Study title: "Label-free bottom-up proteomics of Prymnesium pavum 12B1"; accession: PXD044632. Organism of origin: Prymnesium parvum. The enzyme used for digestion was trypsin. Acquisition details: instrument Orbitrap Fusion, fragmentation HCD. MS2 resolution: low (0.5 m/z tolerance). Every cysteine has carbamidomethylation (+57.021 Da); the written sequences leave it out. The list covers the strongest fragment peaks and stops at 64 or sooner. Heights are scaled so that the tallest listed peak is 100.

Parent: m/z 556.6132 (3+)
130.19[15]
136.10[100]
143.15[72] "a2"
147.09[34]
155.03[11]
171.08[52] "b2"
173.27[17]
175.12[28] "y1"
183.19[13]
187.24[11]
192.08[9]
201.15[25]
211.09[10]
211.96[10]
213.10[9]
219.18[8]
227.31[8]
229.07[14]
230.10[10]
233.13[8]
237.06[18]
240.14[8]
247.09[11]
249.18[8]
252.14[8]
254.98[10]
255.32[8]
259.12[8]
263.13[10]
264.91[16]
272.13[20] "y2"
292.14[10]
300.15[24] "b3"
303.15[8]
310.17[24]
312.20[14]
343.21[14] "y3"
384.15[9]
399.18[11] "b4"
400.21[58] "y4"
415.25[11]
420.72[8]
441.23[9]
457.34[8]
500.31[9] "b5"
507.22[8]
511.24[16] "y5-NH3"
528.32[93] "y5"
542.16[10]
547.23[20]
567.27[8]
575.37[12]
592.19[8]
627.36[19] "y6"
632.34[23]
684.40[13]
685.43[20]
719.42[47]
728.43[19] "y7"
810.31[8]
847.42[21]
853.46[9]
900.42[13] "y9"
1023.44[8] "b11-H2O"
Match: AVEVTGPNGDTVQGAPR
Estimated probability: 99%
Formula: C69H114N22O26
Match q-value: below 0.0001
Taxon: Prymnesium parvum
Order not fixed by the main ion series: A1-V2, G6-N8, G9-D10